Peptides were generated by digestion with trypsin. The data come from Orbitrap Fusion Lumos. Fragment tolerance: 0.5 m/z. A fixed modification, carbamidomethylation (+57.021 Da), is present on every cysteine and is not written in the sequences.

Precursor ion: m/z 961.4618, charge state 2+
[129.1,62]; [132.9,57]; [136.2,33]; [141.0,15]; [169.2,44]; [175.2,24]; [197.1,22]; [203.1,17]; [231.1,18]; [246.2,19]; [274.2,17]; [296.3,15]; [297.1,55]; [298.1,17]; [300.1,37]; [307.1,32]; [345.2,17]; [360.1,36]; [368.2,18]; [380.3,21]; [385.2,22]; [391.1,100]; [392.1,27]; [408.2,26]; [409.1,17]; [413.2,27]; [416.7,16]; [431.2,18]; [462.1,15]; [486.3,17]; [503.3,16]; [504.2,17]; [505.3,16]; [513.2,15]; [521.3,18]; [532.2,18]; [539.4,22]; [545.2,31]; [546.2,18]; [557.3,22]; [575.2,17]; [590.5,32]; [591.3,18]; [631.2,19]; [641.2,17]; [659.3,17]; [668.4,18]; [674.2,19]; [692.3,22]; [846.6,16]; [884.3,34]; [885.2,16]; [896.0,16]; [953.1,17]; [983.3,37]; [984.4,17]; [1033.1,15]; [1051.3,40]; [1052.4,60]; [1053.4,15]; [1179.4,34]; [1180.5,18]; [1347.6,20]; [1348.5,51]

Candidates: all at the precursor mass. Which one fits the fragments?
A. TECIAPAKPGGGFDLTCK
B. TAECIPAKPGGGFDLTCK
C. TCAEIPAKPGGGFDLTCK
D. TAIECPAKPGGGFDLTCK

Candidate A, TECIAPAKPGGGFDLTCK. The number of matched b and y ions is 14 for A, 11 for B, 11 for C and 10 for D.

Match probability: 0.99
Explained peaks: 307.1 is y_2+; 408.2 is y_3+; 521.3 is y_4+; 1051.3 is y_10+; 1179.4 is y_11+; 590.5 is y_11++; 1347.6 is y_13+; 674.2 is y_13++; 846.6 is y_16++; 231.1 is b_2+; 391.1 is b_3+; 575.2 is b_5+; 513.2 is b_10++; 129.1 is y_1-H2O+; 503.3 is y_4-H2O+; 557.3 is b_5-H2O+; 203.1 is a_2+; 504.2 is b_4+ or y_4-NH3+; 392.1 is b_3+ iso1; 1180.5 is y_11+ iso1